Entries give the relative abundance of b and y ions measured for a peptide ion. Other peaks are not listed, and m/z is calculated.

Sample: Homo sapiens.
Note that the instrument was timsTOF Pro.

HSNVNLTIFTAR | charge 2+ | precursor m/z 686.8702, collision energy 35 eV
<peaks>
225.098 49.5 "b2"
339.141 79.0 "b3"
438.210 47.4 "b4"
494.272 68.4 "y4"
552.253 25.8 "b5"
607.356 35.3 "y5"
665.337 36.8 "b6"
708.404 36.8 "y6"
766.384 14.7 "b7"
821.488 43.7 "y7"
935.531 100.0 "y8"
1026.537 22.1 "b9"
1034.599 28.4 "y9"
1148.642 27.4 "y10"
1235.674 35.3 "y11"
</peaks>

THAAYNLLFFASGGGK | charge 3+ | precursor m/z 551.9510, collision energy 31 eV
<peaks>
239.114 49.0 "b2"
261.156 22.9 "y3"
318.177 52.2 "y4"
381.188 23.3 "b4"
405.209 27.4 "y5"
476.246 28.3 "y6"
516.269 3.5 "b9++"
544.251 2.9 "b5"
623.315 43.0 "y7"
658.294 58.6 "b6"
754.370 23.3 "b15++"
770.383 100.0 "y8"
771.378 90.1 "b7"
883.467 24.8 "y9"
884.462 20.4 "b8"
996.551 25.5 "y10"
1031.531 32.2 "b9"
</peaks>

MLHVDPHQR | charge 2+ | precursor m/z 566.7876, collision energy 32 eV
<peaks>
382.191 92.2 "b3"
537.289 84.4 "y4"
596.286 35.0 "b5"
652.316 52.8 "y5"
693.339 30.0 "b6"
751.385 100.0 "y6"
888.443 11.1 "y7"
1001.528 43.3 "y8"
</peaks>

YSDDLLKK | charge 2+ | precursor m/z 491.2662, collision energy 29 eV
<peaks>
388.292 49.1 "y3"
481.157 42.7 "b4"
501.376 33.3 "y4"
616.403 26.9 "y5"
731.430 54.3 "y6"
818.462 100.0 "y7"
</peaks>

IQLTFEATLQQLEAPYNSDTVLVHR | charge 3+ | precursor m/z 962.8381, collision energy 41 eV
<peaks>
312.178 100.0 "y2"
411.246 67.5 "y3"
456.282 61.4 "b4"
524.330 65.8 "y4"
603.350 37.7 "b5"
650.836 69.3 "y11++"
686.354 99.1 "y12++"
724.446 95.6 "y6"
732.393 78.1 "b6"
803.430 72.8 "b7"
871.447 87.7 "y15++"
904.477 54.4 "b8"
926.505 22.8 "y8"
992.018 94.7 "y17++"
1017.562 51.8 "b9"
1042.542 88.6 "y18++"
1078.061 57.9 "y19++"
1142.582 61.4 "y20++"
1145.620 21.9 "b10"
1203.612 7.9 "y10"
1216.116 51.8 "y21++"
1266.640 66.6 "y22++"
1300.664 7.9 "y11"
1323.182 92.1 "y23++"
1500.744 36.8 "y13"
1515.805 20.2 "b13"
</peaks>

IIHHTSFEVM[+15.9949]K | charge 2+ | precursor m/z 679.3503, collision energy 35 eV
<peaks>
364.234 61.8 "b3"
602.341 27.0 "b5"
669.328 65.2 "y5"
965.484 42.7 "b8"
994.466 51.7 "y8"
1064.552 100.0 "b9"
1131.525 52.8 "y9"
</peaks>